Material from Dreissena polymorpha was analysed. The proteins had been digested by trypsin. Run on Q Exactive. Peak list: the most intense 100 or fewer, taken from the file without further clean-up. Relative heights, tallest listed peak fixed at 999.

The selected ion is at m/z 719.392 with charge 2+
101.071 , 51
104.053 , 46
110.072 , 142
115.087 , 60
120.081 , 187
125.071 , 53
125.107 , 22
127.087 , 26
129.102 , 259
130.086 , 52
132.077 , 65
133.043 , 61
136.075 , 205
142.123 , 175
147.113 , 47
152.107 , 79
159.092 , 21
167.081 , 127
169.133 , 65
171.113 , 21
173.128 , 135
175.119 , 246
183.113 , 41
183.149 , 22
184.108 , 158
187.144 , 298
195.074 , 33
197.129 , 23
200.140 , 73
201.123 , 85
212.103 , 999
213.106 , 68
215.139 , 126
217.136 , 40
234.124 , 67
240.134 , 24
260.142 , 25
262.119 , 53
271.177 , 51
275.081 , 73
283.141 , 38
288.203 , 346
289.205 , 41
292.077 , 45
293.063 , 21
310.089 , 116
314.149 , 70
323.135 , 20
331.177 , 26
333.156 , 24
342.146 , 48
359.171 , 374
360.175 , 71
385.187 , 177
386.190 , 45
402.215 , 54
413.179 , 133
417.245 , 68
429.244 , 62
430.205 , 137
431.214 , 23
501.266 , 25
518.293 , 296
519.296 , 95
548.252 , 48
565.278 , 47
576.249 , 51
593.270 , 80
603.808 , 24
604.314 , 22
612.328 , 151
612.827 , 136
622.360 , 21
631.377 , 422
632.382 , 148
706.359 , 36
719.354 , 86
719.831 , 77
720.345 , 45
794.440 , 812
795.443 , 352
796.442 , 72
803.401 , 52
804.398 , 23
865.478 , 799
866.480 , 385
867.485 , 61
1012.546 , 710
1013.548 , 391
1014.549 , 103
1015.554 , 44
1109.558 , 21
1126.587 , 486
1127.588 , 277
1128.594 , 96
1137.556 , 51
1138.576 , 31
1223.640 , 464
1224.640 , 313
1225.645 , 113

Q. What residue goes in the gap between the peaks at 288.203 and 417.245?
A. With a residue mass of 129.043, glutamate (E) matches the gap of 129.042.

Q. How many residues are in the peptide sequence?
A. The peptide has 12 residues.

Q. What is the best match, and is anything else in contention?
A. LTPNFAYITELR 99%

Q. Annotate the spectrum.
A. immonium F 120.081, immonium Y 136.075, y1 175.119, internal PN-CO 184.108, a2 187.144, b2-H2O 197.129, internal PN 212.103, internal PN M+1 213.106, b2 215.139, internal NF-CO 234.124, internal NF 262.119, y2-NH3 271.177, y2 288.203, y2 M+1 289.205, internal NFA 333.156, internal PNF 359.171, internal PNF M+1 360.175, y3 417.245, internal PNFA 430.205, y4-NH3 501.266, y4 518.293, y4 M+1 519.296, internal PNFAY 593.270, y10-NH3^2 603.808, y10-NH3^2 M+1 604.314, y10^2 612.328, y10^2 M+1 612.827, y5 631.377, y5 M+1 632.382, internal PNFAYI 706.359, y6 794.440, y6 M+1 795.443, y6 M+2 796.442, y7 865.478, y7 M+1 866.480, y7 M+2 867.485, y8 1012.546, y8 M+1 1013.548, y8 M+2 1014.549, y8 M+3 1015.554, y9-NH3 1109.558, y9 1126.587, y9 M+1 1127.588, y9 M+2 1128.594, y10 1223.640, y10 M+1 1224.640, y10 M+2 1225.645

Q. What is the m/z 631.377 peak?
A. That's y5 at m/z 631.377, in other words the last 5 residues (ITELR), charge 1+.